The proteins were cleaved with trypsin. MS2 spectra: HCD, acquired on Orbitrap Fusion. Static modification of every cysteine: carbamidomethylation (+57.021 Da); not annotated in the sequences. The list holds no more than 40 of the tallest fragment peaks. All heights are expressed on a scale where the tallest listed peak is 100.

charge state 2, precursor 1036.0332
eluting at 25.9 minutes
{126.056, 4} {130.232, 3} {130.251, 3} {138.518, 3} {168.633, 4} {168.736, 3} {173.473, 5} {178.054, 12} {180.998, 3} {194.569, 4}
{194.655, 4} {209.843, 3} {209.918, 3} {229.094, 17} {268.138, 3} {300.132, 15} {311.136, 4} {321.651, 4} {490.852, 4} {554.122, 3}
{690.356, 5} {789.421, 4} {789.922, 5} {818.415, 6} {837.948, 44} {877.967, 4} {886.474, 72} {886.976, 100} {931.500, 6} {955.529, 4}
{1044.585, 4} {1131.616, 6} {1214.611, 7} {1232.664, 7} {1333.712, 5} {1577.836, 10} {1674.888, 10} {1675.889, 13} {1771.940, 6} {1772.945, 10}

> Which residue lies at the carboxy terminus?
The residue is arginine (R).

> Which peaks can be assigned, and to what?
886.976 y16^2 13C, 886.474 y16^2, 837.948 y15^2, 229.094 b2, 300.132 b3, 1675.889 y15 13C, 1577.836 y14, 1772.945 y16 13C, 1674.888 y15, 1232.664 y11, 1771.940 y16, 931.500 y8, 818.415 y7, 1131.616 y10, 1333.712 y12, 690.356 y6, 789.922 y14^2 13C, 789.421 y14^2, 877.967 y16-NH3^2, 1044.585 y9

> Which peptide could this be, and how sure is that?
NNAPPPFTTSLLQQQASTR (secure, 99%)

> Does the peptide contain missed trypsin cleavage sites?
The peptide contains none.

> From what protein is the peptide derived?
DNA topoisomerase 1 (topA, Q1PYZ6, Kuenenia stuttgartiensis), residues 259 to 277.

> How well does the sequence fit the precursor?
Referenced to the computed m/z of 1036.0320, the error is +1.2 ppm.